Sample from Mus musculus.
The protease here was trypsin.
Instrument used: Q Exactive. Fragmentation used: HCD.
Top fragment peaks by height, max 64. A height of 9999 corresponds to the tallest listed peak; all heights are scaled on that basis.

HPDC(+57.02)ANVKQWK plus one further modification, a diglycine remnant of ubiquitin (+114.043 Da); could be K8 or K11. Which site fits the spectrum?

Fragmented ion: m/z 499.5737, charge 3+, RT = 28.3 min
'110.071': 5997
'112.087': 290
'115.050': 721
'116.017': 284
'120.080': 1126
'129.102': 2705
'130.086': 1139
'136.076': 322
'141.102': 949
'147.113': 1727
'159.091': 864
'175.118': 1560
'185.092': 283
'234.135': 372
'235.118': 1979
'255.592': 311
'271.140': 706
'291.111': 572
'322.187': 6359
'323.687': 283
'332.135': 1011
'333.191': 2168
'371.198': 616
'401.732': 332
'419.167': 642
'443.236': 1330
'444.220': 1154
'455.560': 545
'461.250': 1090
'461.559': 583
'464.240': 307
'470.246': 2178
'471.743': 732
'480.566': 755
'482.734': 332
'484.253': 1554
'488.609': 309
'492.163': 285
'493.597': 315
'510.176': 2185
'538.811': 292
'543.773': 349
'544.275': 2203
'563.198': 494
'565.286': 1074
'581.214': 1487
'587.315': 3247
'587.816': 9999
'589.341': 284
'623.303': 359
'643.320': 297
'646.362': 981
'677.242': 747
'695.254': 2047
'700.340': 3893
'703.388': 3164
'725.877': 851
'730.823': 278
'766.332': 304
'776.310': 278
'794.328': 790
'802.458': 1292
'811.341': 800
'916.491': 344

Answer: K8 (HPDC(+57.02)ANVK(+114.04)QWK). Compatible with y1 at 147.113, y2 at 333.191 and y3 at 461.250: K8. Not compatible: K11.

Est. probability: 99%
Peak annotations: 110.071 (immonium H) | 703.388 (y4) | 129.102 (y1-H2O) | 510.176 (b4) | 333.191 (y2) | 695.254 (b6) | 235.118 (b2) | 147.113 (y1) | 581.214 (b5) | 443.236 (y3-H2O) | 802.458 (y5) | 444.220 (y3-NH3) | 130.086 (y1-NH3) | 461.250 (y3) | 332.135 (b3-H2O) | 159.091 (immonium W) | 794.328 (b7) | 677.242 (b6-H2O) | 291.111 (b5^2) | 563.198 (b5-H2O) | 916.491 (y6) | 401.732 (y5^2) | 255.592 (b4^2) | 766.332 (a7) | 492.163 (b4-H2O) | 776.310 (b7-H2O)